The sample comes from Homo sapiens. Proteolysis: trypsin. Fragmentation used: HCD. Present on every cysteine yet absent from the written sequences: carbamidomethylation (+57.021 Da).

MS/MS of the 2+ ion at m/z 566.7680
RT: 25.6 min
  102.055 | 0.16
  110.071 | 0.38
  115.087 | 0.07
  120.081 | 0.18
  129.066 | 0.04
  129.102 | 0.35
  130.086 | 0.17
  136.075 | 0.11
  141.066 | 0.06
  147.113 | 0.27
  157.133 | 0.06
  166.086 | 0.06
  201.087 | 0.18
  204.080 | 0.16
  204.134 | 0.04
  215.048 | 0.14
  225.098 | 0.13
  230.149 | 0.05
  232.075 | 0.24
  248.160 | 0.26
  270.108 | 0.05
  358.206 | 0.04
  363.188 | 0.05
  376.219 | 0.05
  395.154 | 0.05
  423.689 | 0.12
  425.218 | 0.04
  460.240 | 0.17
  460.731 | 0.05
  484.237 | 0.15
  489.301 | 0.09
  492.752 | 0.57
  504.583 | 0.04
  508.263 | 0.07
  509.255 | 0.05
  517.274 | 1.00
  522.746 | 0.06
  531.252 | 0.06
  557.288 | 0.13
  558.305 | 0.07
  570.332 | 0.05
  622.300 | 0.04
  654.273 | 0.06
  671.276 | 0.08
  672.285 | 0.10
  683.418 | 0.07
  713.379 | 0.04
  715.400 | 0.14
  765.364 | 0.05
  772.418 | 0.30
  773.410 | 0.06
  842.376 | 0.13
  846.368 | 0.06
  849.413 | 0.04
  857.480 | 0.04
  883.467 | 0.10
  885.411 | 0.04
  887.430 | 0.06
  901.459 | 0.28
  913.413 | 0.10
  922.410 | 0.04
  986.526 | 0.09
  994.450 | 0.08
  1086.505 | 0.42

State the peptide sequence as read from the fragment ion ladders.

The precursor ion (m/z 566.7680, charge 2+) has a neutral mass of 1131.521 Da.

The y series is read from the C-terminus and starts from water plus a proton (19.018):
y1 147.113: +128.095 = K
y2 248.160: +101.047 = T
y3 376.219: +128.059 = Q
y4 489.301: +113.082 = L/I
y6 715.400: +226.099 = a gap that may be E + P (this step gives no order)
y7 772.418: +57.018 = G
y8 901.459: +129.041 = E
MH+ - last y ion: 231.07 = a gap that may be A + C(+57.02) (this step gives no order)

That gives [gap 231.07]EG[gap 226.099]LQTK; these steps do not settle the rest. Mass does not tell L from I, so L stands for either.

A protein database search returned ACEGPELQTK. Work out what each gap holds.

AC[+57.0215] weighs 231.068, for the gap of 231.07.
PE weighs 226.095, for the gap of 226.099.
Whole peptide: calculated 1131.523 Da, measured 1131.521.

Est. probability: 99%
Ion assignments: imm(E) (102.055), y1-18 (129.102), y1-17 (130.086), y1 (147.113), a2 (204.080), y2-18 (230.149), b2 (232.075), y2 (248.160), y6^2+ (358.206), y3 (376.219), y4 (489.301), y9^2+ (531.252), y6 (715.400), y7 (772.418), y8 (901.459)